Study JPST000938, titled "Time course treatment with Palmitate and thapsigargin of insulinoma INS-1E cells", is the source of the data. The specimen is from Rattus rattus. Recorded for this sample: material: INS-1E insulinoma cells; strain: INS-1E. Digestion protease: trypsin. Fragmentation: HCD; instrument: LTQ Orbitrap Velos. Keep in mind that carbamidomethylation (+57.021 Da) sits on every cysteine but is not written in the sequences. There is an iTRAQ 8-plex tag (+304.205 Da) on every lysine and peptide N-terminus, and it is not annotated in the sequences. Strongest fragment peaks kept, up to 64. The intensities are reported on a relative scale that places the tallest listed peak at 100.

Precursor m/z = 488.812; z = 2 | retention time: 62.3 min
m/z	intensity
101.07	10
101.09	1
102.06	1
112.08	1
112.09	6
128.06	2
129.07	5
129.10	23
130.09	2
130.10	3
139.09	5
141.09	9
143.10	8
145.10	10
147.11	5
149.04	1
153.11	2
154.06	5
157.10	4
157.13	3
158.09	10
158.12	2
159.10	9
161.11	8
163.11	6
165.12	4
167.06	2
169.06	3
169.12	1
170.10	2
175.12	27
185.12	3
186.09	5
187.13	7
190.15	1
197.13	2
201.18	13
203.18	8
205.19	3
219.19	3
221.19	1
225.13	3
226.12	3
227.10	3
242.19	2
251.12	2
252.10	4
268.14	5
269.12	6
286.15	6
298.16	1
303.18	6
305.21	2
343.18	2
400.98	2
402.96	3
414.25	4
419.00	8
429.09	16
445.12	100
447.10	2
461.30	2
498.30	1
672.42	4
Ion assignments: nothing assigned
Peptide call: unidentified
Observed mass: 975.609 Da